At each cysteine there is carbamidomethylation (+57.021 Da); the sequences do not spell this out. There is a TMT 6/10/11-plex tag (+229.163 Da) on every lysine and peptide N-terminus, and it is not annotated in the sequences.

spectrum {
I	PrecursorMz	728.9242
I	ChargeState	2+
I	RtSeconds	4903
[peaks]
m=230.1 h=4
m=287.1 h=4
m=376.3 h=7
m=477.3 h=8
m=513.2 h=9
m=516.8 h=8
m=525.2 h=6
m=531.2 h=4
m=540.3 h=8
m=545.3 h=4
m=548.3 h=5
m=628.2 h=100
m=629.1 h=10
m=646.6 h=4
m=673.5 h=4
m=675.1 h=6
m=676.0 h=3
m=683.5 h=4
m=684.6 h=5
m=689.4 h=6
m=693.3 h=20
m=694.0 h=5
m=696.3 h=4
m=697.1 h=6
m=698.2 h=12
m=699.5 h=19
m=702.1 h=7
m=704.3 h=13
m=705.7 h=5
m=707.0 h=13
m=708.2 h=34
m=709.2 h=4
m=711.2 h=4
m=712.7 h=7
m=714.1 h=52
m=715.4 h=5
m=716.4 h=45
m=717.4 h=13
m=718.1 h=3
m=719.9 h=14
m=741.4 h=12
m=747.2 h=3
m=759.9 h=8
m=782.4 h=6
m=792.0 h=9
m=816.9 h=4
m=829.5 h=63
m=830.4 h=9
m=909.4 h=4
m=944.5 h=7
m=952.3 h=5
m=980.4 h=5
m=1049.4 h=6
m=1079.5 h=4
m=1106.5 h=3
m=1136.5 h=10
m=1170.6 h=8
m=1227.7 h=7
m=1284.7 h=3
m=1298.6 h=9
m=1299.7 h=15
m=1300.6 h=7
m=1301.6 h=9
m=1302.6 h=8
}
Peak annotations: {"376.3": "y1 +K", "477.3": "y2 +T", "548.3": "y3 +A", "716.4": "y5 +PA", "829.5": "y6 +I", "944.5": "y7 +D", "1170.6": "y9 +PE", "287.1": "b1 +G", "513.2": "b3 +PE", "628.2": "b4 +D", "741.4": "b5 +I", "909.4": "b7 +PA", "980.4": "b8 +A", "531.2": "y3-NH3", "719.9": "parent-H2O(2+)", "629.1": "b4 iso1", "717.4": "y5 iso1", "830.4": "y6 iso1"}
Putative IDs:
- GPEDIPAATK: 0.99
Elemental formula: C59[13C]8H111N13[15N]2O20
Calculated mass: 1455.8339 Da
Precursor mass error: -0.0 ppm
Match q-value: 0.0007
Protein: Sodium/iodide cotransporter (Slc5a5, Q99PN0)

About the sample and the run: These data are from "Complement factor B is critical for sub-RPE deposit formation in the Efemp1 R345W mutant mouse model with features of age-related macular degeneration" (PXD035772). The sample material stems from Mus musculus. Proteolysis was carried out with trypsin. Setup: Orbitrap Fusion Lumos, CID. The fragment scans are low resolution (about ±0.5 m/z).